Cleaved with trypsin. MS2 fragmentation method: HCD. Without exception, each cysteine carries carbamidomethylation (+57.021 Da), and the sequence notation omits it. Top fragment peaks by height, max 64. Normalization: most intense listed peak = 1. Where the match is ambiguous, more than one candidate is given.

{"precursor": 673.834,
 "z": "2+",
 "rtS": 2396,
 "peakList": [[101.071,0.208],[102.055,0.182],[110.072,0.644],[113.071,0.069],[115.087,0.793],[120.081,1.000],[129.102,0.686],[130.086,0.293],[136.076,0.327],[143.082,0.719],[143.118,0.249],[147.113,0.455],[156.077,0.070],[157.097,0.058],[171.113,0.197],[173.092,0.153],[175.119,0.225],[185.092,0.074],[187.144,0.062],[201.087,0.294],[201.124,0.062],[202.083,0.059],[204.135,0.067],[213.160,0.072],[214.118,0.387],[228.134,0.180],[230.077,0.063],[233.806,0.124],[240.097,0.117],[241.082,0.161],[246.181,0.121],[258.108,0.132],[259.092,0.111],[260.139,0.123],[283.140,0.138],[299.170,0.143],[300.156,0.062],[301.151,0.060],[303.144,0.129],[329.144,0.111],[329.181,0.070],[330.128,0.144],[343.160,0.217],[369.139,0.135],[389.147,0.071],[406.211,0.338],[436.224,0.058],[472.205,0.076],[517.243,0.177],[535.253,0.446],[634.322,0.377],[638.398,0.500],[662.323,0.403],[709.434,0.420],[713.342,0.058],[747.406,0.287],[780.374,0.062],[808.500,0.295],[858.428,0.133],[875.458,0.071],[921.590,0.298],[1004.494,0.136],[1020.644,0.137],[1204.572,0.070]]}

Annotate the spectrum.
m/z 101.071: imm Q
m/z 102.055: imm E
m/z 115.087: a1
m/z 129.102: y1-H2O
m/z 130.086: y1-NH3
m/z 143.082: b1
m/z 147.113: y1
m/z 214.118: b2
m/z 246.181: y2
m/z 330.128: internal AEE
m/z 343.160: b3
m/z 389.147: internal VEC
m/z 406.211: y3
m/z 472.205: b4
m/z 517.243: y4-H2O
m/z 535.253: y4
m/z 634.322: y5
m/z 713.342: b6
m/z 747.406: y6
m/z 858.428: y7-NH3
m/z 875.458: y7

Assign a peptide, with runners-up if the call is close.
(+43.01)-VAEEQLVECVK (confident, 99%)